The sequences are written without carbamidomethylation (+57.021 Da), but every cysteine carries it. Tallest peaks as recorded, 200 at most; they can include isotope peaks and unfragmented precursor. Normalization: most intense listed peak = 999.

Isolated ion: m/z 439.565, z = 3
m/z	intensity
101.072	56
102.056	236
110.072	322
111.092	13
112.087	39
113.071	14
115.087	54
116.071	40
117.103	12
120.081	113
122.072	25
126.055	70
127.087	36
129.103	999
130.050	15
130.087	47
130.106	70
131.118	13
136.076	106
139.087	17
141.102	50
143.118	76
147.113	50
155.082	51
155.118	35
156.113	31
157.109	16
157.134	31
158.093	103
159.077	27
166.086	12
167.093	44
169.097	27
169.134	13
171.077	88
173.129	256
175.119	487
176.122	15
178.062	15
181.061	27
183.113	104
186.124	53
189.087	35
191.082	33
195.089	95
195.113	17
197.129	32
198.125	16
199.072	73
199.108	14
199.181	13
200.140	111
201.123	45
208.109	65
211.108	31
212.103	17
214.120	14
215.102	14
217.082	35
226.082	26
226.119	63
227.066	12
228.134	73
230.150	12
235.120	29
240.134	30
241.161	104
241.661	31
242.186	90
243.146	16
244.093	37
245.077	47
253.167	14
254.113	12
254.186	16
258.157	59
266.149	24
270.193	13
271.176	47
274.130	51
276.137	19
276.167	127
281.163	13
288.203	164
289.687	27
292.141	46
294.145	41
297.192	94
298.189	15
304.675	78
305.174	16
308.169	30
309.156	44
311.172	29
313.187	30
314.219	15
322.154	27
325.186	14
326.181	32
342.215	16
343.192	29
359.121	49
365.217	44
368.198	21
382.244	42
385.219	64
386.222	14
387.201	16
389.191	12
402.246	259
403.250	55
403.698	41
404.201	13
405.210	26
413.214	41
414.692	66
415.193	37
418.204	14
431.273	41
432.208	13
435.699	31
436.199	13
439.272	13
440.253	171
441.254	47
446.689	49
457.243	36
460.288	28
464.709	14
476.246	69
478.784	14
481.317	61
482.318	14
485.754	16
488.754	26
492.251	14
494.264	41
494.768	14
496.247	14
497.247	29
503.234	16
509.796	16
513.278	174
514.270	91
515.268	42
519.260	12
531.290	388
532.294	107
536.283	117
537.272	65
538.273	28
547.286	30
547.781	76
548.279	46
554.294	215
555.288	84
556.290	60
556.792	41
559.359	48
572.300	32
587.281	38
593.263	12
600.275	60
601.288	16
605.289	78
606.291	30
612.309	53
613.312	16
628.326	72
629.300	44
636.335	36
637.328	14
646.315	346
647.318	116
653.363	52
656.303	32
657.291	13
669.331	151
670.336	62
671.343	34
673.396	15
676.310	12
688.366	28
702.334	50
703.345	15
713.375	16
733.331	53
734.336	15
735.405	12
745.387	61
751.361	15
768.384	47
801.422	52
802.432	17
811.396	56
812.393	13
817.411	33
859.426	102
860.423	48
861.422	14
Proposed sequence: ESLKNVDENIR
Confidence: firm, 99%
Also possible: none found
Monoisotopic mass: 1315.6732 Da
Bond coverage: 9 of 10
Measured neutral mass: 1315.673 Da
Residues whose order the peaks leave open: E1-S2
Marked peaks:
102.056  a1
112.087  R-NH3 immonium
157.109  y1-H2O
158.093  y1-NH3
175.119  y1
176.122  y1 iso1
189.087  a2
199.072  b2-H2O
217.082  b2
266.149  y4++
270.193  y2-H2O
271.176  y2-NH3
288.203  y2
342.215  KNV internal
359.121  DEN internal
385.219  y3-NH3
386.222  y3-NH3 iso1
402.246  y3
403.250  y3 iso1
457.243  KNVD internal
485.754  y8-NH3++
494.264  y8++
494.768  y8++ iso1
513.278  y4-H2O
531.290  y4
532.294  y4 iso1
554.294  b5-H2O
572.300  b5
646.315  y5
647.318  y5 iso1
653.363  b6-H2O
745.387  y6
768.384  b7-H2O
859.426  y7
860.423  y7 iso1
861.422  y7 iso2

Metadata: Species: Homo sapiens. Proteolysis: trypsin. Precursor fragmentation: HCD.